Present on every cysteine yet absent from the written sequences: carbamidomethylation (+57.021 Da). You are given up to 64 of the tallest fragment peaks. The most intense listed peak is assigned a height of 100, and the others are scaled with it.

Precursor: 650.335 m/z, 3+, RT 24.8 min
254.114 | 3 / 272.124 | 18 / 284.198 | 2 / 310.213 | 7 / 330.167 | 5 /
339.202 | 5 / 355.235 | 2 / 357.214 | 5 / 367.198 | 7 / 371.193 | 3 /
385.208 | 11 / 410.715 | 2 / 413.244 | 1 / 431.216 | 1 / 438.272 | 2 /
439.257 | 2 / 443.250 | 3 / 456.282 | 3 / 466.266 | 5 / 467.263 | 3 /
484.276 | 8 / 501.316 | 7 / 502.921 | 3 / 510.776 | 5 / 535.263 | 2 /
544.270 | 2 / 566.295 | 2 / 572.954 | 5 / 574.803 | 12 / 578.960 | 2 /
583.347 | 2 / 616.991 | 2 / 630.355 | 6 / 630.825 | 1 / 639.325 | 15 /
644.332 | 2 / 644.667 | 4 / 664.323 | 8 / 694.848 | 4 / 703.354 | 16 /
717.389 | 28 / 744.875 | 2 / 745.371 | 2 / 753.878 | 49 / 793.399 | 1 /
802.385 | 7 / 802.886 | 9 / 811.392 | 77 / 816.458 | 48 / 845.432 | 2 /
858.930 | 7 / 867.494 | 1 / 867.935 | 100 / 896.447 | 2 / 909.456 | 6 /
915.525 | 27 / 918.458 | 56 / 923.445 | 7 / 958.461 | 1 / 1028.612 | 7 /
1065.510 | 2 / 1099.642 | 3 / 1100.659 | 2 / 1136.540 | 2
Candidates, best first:
1) ITLDTQEQSLRPGMFGR (99%)
Molecular formula: C83H137N25O27S; Monoisotopic mass: 1947.9836 Da; Bond coverage: 11 of 16; Protein: Cobalt-zinc-cadmium resistance protein (MXAN_7438, Q1CVN0); Organism: Myxococcus xanthus; Stretches of unproven order: P12-R17
Peak annotations: 310.213 -> b3-18; 330.167 -> int(TLD); 410.715 -> y7(2+); 431.216 -> int(TLDT); 443.250 -> b4; 467.263 -> y8(2+); 510.776 -> y9(2+); 566.295 -> y10-17(2+); 574.803 -> y10(2+); 578.960 -> y15(3+); 639.325 -> y11(2+); 644.332 -> p-18(3+); 644.667 -> p-18(3+)+i; 664.323 -> y6; 694.848 -> y12-17(2+); 703.354 -> y12(2+); 744.875 -> y13-18(2+); 745.371 -> y13-17(2+); 753.878 -> y13(2+); 802.385 -> y14-18(2+); 802.886 -> y14-17(2+); 811.392 -> y14(2+); 858.930 -> y15-18(2+); 867.935 -> y15(2+); 909.456 -> y16-18(2+); 918.458 -> y16(2+)
Looks chimeric with: EAALVVSEGGVLR (2+, m/z 650.37): 272.124 -> b3; 385.208 -> b4; 484.276 -> b5; 501.316 -> y5; 583.347 -> b6; 630.355 -> y6; 717.389 -> y7; 816.458 -> y8; 915.525 -> y9; 1028.612 -> y10; 1099.642 -> y11

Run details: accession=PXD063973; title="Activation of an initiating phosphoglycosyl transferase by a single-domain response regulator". The origin of the sample is Myxococcus xanthus DK 1622. The sample: strain: DK1622 background; material: cells. Enzyme: trypsin. Fragmentation by HCD; spectra measured on Orbitrap Exploris 480.